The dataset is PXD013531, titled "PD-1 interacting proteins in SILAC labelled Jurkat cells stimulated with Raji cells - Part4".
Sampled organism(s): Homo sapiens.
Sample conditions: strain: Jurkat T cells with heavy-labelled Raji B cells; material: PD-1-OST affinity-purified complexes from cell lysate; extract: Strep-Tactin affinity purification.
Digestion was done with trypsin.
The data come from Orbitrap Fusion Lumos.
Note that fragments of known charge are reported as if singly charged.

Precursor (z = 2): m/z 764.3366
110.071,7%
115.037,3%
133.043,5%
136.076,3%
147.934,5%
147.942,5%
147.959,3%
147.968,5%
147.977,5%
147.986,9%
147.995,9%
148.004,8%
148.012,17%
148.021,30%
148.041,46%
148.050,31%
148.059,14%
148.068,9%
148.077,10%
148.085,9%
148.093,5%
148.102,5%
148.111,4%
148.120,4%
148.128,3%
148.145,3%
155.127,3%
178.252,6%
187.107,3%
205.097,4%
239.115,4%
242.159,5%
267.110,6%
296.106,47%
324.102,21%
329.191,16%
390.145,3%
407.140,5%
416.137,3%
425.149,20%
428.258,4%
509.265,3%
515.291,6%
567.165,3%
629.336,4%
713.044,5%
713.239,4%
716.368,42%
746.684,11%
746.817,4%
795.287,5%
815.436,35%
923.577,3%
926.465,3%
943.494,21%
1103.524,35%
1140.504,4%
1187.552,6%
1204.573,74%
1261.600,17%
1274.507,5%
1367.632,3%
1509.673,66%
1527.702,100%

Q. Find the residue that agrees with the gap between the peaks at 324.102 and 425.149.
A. The match is threonine (T): gap 101.047, residue mass 101.048.

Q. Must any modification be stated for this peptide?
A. Yes, list carbamidomethylation on C1, carbamidomethylation on C4 and a heavy SILAC label on K13.

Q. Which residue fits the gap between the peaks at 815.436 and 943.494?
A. The distance between the peaks is 128.058, which fits the residue mass of glutamine (Q), 128.059.

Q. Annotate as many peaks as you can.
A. y1 +K(+8) (155.13), y2 +S (242.16), y3 +S (329.19), y4 +V (428.26), y5 +S (515.29), y6 +N (629.34), y7 +S (716.37), y8 +V (815.44), y9 +Q (943.49), y10 +C(cam) (1103.52), y11 +T (1204.57), y12 +Y (1367.63), b2 +C(cam)Y (324.10), b3 +T (425.15), b5 +C(cam)Q (713.24), y9-NH3 (926.47), y11-NH3 (1187.55), b3-H2O (407.14), b4-H2O (567.17), b6-NH3 (795.29), a1 (133.04), a2 (296.11), int VS (187.11), int TC(cam)Q (390.15), immonium Y (136.08)

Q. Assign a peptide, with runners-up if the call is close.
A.
#1 C(cam)YTC(cam)QVSNSVSSK(+8) (almost certain, 99%)

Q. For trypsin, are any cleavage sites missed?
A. No, none.

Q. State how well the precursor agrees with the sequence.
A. m/z (calc) = 764.3365; error = +0.1 ppm.

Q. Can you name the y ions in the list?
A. y1, y2, y3, y4, y5, y6, y7, y8, y9, y10, y11 and y12.

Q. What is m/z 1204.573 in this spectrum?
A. That peak, m/z 1204.573, is y11: the last 11 residues (TCQVSNSVSSK), charge 1+.